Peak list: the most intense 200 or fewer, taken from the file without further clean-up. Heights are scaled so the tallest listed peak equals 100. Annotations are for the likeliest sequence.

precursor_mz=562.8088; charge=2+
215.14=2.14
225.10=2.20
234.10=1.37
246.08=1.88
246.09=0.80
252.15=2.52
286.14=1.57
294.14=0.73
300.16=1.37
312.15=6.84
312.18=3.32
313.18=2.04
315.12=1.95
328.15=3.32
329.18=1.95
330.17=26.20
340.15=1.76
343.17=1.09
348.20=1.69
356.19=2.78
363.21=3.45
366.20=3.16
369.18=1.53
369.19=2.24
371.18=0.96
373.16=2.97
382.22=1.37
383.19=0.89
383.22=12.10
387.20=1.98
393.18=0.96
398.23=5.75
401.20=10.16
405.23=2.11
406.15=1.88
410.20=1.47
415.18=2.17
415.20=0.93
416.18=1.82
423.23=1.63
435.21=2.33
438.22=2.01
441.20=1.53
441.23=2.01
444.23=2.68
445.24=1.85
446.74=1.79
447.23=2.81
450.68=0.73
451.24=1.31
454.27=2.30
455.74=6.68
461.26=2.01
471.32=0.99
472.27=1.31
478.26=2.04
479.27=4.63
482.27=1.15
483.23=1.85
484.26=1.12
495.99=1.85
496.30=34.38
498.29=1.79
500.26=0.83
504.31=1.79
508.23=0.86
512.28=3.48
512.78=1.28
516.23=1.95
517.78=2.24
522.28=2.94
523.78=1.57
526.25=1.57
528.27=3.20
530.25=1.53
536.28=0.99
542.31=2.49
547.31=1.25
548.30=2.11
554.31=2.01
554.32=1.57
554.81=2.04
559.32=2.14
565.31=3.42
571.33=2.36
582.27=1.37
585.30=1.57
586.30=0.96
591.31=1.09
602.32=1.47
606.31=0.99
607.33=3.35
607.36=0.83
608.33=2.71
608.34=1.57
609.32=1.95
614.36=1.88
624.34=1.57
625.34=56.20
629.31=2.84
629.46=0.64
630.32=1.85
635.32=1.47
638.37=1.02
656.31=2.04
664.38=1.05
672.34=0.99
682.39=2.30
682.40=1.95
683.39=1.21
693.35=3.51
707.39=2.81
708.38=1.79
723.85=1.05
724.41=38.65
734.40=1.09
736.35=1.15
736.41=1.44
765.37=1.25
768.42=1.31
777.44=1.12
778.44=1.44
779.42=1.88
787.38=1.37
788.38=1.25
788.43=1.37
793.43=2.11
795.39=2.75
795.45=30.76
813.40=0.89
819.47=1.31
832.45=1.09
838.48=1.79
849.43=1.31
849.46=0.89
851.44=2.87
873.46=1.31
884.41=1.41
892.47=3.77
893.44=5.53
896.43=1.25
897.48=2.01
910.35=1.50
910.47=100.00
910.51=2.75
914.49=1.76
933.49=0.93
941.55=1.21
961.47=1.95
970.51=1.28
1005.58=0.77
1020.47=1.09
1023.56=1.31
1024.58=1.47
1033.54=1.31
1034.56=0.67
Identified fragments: 312.18 [y2], 383.22 [y3], 496.30 [y4], 625.34 [y5], 724.41 [y6], 795.45 [y7], 398.23 [y7^2], 910.47 [y8], 455.74 [y8^2], 1023.56 [y9], 512.28 [y9^2], 215.14 [b2], 330.17 [b3], 401.20 [b4], 500.26 [b5], 629.31 [b6], 366.20 [y3-NH3], 479.27 [y4-NH3], 607.33 [y5-H2O], 707.39 [y6-NH3], 777.44 [y7-H2O], 778.44 [y7-NH3], 892.47 [y8-H2O], 893.44 [y8-NH3], 446.74 [y8-H2O^2], 447.23 [y8-NH3^2], 312.15 [b3-H2O], 383.19 [b4-H2O], 482.27 [b5-H2O], 286.14 [internal DAV], 300.16 [internal IDA], 415.18 [internal DAVE], 608.33 [y5-H2O+i], 630.32 [b6+i], 1024.58 [y9+i]
First choice: TIDAVELAHR
ID confidence: firm
Mods: none
Precursor mass error: +4.0 ppm
Intensity explained: 65%
Cleavages seen: 8 of 9
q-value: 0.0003
From protein: Enolase (eno, B8GW68)
Position in protein: 347-356
Protein's organism: Caulobacter vibrioides
Order not shown by the fragments: H9-R10

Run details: The biological source of the sample is Caulobacter vibrioides NA1000. Sample conditions: strain: NA1000; material: whole cells. Proteolysis was carried out with trypsin. The instrument used was timsTOF Pro.